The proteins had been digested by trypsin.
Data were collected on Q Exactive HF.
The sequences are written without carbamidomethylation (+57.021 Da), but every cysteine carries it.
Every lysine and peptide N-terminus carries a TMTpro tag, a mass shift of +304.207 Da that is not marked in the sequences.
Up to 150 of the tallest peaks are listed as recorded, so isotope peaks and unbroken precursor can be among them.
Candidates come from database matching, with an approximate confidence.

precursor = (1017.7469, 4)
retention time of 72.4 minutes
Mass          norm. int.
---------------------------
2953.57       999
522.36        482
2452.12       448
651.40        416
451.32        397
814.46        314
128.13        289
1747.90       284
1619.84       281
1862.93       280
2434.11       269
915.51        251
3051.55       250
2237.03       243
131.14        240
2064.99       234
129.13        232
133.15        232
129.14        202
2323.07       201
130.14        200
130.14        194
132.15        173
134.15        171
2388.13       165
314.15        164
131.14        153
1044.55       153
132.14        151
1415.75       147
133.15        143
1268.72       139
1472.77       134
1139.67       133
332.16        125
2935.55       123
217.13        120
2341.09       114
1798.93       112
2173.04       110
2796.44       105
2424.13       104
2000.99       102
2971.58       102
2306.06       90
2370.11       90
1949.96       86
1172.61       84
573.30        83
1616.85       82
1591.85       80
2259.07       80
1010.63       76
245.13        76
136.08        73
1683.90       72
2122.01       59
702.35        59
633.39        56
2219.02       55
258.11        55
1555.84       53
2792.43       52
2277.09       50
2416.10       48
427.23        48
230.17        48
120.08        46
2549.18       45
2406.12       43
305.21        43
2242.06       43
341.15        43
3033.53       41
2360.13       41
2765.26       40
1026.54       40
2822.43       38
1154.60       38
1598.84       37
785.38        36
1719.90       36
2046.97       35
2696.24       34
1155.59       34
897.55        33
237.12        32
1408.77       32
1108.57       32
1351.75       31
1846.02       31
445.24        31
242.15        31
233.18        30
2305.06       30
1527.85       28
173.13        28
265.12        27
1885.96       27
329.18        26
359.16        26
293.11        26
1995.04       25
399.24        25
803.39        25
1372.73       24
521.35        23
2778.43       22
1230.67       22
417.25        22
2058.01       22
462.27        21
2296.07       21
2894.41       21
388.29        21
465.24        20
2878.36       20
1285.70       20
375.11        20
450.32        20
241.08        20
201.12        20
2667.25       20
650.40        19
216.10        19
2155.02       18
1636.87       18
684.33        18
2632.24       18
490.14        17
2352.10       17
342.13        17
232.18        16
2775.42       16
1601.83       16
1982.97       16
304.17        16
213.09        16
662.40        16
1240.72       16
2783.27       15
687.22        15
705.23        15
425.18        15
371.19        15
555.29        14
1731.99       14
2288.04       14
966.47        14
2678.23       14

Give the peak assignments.
451.32 is y1, 522.36 is y2, 651.40 is y3, 814.46 is y4, 915.51 is y5, 1044.55 is y6, 1172.61 is y7, 1285.70 is y8, 1372.73 is y9, 1616.85 is y11, 465.24 is b1, 897.55 is b2, 1010.63 is b3, 1139.67 is b4, 1268.72 is b5, 1415.75 is b6, 1472.77 is b7, 1619.84 is b8, 1747.90 is b9, 1862.93 is b10, 1949.96 is b11, 2064.99 is b12, 2122.01 is b13, 2237.03 is b14, 2452.12 is b16, 2549.18 is b17, 2696.24 is b18, 2783.27 is b19, 633.39 is y3-18, 1026.54 is y6-18, 1154.60 is y7-18, 1155.59 is y7-17, 1598.84 is y11-18, 1351.75 is b6-64, 1408.77 is b7-64, 1555.84 is b8-64, 1601.83 is b8-18, 1683.90 is b9-64, 1798.93 is b10-64, 1885.96 is b11-64, 2000.99 is b12-64, 2046.97 is b12-18, 2058.01 is b13-64, 2173.04 is b14-64, 2219.02 is b14-18, 2306.06 is b15-18, 2388.13 is b16-64, 2434.11 is b16-18, 2632.24 is b18-64, 2678.23 is b18-18, 2765.26 is b19-18, 2878.36 is b20-18, 1240.72 is a5, 1591.85 is a8, 1719.90 is a9, 2424.13 is a16, 173.13 is int. SL-28, 201.12 is int. SL, 216.10 is int. SQ, 217.13 is int. PF-28, 237.12 is int. TY-28, 242.15 is int. LQ, 245.13 is int. PF, 258.11 is int. QE, 265.12 is int. TY, 293.11 is int. YE, 314.15 is int. PFS-18, 329.18 is int. SLQ, 332.16 is int. PFS, 341.15 is int. QET-18, 359.16 is int. QET, 371.19 is int. LQE, 375.11 is int. DSDG, 445.24 is int. PFSL, 573.30 is int. PFSLQ, 702.35 is int. PFSLQE, 120.08 is immonium F, 136.08 is immonium Y, 305.21 is tag ion, 128.13 is reporter ion, 129.13 is reporter ion, 129.14 is reporter ion, 130.14 is reporter ion, 130.14 is reporter ion, 131.14 is reporter ion, 131.14 is reporter ion, 132.14 is reporter ion, 132.15 is reporter ion, 133.15 is reporter ion, 133.15 is reporter ion, 134.15 is reporter ion

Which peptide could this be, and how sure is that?
CKLEEM[+15.9949]GFQDSDGDSQPFSLQETYEAK
Confidence: very high